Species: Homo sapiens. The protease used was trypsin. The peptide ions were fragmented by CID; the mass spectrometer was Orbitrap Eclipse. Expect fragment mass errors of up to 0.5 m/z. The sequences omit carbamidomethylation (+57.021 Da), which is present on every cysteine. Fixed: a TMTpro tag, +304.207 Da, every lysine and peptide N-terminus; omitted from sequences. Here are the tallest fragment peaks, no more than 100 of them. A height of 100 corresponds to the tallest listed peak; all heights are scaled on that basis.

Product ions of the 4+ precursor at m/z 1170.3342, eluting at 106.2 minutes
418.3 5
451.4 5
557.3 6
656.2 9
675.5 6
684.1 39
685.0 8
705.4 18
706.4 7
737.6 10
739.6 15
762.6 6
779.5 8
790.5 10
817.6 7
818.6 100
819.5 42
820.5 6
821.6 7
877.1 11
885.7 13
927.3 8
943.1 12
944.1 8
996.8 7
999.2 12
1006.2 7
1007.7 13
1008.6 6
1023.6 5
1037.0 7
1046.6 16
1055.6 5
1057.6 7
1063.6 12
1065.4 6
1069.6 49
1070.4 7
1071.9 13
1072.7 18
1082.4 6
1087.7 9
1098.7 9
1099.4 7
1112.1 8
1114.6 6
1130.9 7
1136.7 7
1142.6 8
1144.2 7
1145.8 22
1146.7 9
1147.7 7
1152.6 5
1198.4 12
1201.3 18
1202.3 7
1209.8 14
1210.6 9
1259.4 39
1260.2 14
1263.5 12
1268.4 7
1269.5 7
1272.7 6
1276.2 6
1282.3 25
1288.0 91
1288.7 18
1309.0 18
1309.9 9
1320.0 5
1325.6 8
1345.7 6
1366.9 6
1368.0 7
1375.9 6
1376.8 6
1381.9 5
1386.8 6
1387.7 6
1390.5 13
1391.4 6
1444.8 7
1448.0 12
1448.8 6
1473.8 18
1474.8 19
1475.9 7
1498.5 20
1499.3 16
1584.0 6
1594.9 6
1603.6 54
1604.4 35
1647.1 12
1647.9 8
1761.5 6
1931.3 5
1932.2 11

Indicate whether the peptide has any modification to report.
No.

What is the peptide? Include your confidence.
1. LTWIPGDANNSPITDYVVQFEEDQFQPGVWHDHSK, high

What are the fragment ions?
418.3 → b1
451.4 → y1
557.3 → y6^2+
675.5 → y3
684.1 → y9^2+
705.4 → b3
706.4 → b3 13C
737.6 → b11^2+
790.5 → y4
818.6 → b4
819.5 → b4 13C
821.6 → y11^2+
885.7 → y12^2+
927.3 → y5 or y20^3+
943.1 → y13^2+
999.2 → y22^3+
1007.7 → y14^2+
1069.6 → b7-H2O or y24^3+
1087.7 → b7
1145.8 → y16^2+
1209.8 → y17^2+
1259.4 → y18^2+
1269.5 → y8
1272.7 → b9
1288.0 → y31^3+
1309.0 → y19^2+
1386.8 → b10
1390.5 → y20^2+
1448.0 → y21^2+
1473.8 → b11
1474.8 → b11 13C
1498.5 → y22^2+
1603.6 → y24^2+
1647.1 → y25^2+
1647.9 → b26-H2O^2+

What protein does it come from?
Neurofascin (NFASC, O94856), residues 646 to 680.

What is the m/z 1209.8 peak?
Ion y17^2+ is the peak at m/z 1209.8: the last 17 residues (QFEEDQFQPGVWHDHSK), charge 2+.